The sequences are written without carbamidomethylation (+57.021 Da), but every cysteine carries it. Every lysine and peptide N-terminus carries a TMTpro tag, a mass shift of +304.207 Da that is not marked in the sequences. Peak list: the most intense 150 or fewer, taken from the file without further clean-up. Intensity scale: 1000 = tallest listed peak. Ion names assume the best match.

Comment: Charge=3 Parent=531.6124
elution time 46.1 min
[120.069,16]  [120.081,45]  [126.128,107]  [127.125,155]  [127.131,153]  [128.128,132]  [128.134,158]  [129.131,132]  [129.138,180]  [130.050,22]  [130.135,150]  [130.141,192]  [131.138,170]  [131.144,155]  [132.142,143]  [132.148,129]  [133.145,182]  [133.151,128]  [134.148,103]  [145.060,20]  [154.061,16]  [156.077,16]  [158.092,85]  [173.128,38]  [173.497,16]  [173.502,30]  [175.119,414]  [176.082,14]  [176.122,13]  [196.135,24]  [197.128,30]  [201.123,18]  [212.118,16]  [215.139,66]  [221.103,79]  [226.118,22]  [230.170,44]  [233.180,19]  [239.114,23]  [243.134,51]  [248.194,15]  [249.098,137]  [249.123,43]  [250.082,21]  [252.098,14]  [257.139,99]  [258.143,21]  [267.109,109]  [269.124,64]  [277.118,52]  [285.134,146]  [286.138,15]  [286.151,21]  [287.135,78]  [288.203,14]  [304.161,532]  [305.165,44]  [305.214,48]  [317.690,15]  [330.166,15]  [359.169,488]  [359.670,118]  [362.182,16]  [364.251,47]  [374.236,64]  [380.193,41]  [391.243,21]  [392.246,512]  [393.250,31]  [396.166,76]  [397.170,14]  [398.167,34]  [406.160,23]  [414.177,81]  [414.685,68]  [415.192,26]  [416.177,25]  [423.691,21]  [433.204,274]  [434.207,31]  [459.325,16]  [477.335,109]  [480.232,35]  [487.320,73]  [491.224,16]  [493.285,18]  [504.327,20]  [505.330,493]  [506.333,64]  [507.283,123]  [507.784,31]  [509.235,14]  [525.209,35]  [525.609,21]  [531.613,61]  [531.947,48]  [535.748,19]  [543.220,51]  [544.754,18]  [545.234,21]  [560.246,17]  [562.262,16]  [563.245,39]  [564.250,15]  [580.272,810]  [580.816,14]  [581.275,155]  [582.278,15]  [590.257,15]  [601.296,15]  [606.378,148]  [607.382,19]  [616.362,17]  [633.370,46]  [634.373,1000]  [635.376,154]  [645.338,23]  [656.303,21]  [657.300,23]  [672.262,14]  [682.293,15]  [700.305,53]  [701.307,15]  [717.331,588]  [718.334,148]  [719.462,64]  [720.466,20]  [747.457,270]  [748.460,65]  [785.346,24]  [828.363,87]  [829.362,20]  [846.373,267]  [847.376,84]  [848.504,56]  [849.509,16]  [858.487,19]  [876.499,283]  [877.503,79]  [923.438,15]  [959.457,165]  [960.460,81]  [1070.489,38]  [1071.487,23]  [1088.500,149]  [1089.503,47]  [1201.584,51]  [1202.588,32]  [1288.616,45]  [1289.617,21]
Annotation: 120.081 [imm F]; 126.128 [reporter ion]; 127.125 [reporter ion]; 127.131 [reporter ion]; 128.128 [reporter ion]; 128.134 [reporter ion]; 129.131 [reporter ion]; 129.138 [reporter ion]; 130.135 [reporter ion]; 130.141 [reporter ion]; 131.138 [reporter ion]; 131.144 [reporter ion]; 132.142 [reporter ion]; 132.148 [reporter ion]; 133.145 [reporter ion]; 133.151 [reporter ion]; 134.148 [reporter ion]; 158.092 [y1-NH3]; 175.119 [y1]; 176.122 [y1 M+1]; 215.139 [internal-IE-CO]; 239.114 [internal-EH-CO]; 243.134 [internal-IE]; 249.098 [internal-EH-H2O]; 249.123 [internal-FE-CO]; 257.139 [internal-HF-CO]; 258.143 [internal-HF-CO M+1]; 267.109 [internal-EH]; 277.118 [internal-FE]; 285.134 [internal-HF]; 286.138 [internal-HF M+1]; 286.151 [y2-H2O]; 287.135 [y2-NH3]; 304.161 [y2]; 305.165 [y2 M+1]; 305.214 [whole tag]; 359.169 [y5^2]; 359.670 [y5^2 M+1]; 362.182 [internal-LEH-H2O]; 364.251 [a1]; 380.193 [internal-LEH]; 392.246 [b1]; 393.250 [b1 M+1]; 396.166 [internal-EHF-H2O]; 397.170 [internal-EHF-H2O M+1]; 406.160 [internal-FEE]; 414.177 [internal-EHF]; 414.685 [y6-H2O^2]; 415.192 [y3-H2O]; 416.177 [y3-NH3]; 423.691 [y6^2]; 433.204 [y3]; 434.207 [y3 M+1]; 477.335 [a2]; 480.232 [y7^2]; 487.320 [b2-H2O]; 505.330 [b2]; 506.333 [b2 M+1]; 507.283 [b6^2]; 507.784 [b6^2 M+1]; 509.235 [internal-ELEH]; 525.609 [precursor-H2O^3]; 531.613 [precursor^3]; 531.947 [precursor^3 M+1]; 535.748 [y8-H2O^2]; 543.220 [internal-EHFE]; 544.754 [y8^2]; 562.262 [y4-H2O]; 563.245 [y4-NH3]; 564.250 [y4-NH3 M+1]; 580.272 [y4]; 580.816 [b7^2]; 581.275 [y4 M+1]; 582.278 [y4 M+2]; 601.296 [y9^2]; 606.378 [a3]; 607.382 [a3 M+1]; 616.362 [b3-H2O]; 634.373 [b3]; 635.376 [b3 M+1]; 645.338 [b8^2]; 700.305 [y5-NH3]; 701.307 [y5-NH3 M+1]; 717.331 [y5]; 718.334 [y5 M+1]; 719.462 [a4]; 720.466 [a4 M+1]; 747.457 [b4]; 748.460 [b4 M+1]; 828.363 [y6-H2O]; 829.362 [y6-H2O M+1]; 846.373 [y6]; 847.376 [y6 M+1]; 848.504 [a5]; 849.509 [a5 M+1]; 858.487 [b5-H2O]; 876.499 [b5]; 877.503 [b5 M+1]; 959.457 [y7]; 960.460 [y7 M+1]; 1070.489 [y8-H2O]; 1071.487 [y8-H2O M+1]; 1088.500 [y8]; 1089.503 [y8 M+1]; 1201.584 [y9]; 1202.588 [y9 M+1]
Ranking:
1) SIELEHFEER | very high, 99%
Mass error: -0.8 ppm | Intensity explained: 92% | Species: Rattus norvegicus | Precursor neutral mass: 1591.815 Da | Residues whose order the peaks leave open: none

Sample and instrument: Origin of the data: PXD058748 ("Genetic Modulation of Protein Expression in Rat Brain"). The biological material was derived from Rattus norvegicus. Experimental condition: material: whole brain. The proteins underwent trypsin digestion. Instrument and fragmentation method: Orbitrap Fusion, HCD.